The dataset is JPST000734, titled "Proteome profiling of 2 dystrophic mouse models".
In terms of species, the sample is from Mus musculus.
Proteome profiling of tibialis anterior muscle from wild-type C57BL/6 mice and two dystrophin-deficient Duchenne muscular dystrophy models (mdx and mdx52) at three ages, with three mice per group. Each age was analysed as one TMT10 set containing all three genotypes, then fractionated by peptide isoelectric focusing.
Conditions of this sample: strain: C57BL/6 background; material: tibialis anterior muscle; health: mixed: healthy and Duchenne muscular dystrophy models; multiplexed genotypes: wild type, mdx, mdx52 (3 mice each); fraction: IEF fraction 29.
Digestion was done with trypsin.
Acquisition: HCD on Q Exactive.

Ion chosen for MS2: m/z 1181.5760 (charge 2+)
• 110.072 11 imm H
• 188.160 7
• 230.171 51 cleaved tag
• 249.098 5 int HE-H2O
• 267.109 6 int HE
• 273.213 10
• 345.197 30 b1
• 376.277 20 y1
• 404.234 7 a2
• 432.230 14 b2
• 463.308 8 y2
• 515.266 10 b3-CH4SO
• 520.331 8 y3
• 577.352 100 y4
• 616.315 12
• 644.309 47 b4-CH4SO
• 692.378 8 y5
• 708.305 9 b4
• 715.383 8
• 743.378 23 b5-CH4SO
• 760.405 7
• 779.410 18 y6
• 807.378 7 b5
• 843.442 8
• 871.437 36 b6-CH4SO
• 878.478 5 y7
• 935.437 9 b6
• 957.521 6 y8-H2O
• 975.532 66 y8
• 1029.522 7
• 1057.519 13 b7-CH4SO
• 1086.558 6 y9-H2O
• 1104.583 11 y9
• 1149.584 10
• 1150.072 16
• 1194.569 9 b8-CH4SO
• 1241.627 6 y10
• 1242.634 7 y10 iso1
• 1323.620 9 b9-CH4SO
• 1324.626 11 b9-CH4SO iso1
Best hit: [TMT6plex]-DSM[Oxidation]EVQWHEPVSDGGSK[TMT6plex]
Certainty: high
Also possible: n/a
Formula: C95[13C]8H158N24[15N]2O35S
Theoretical neutral mass: 2361.1313 Da
Source protein: Titin (Ttn, A2ASS6)
Protein positions: 24144-24160
Species: Mus musculus
Stretches of unproven order: M3-E4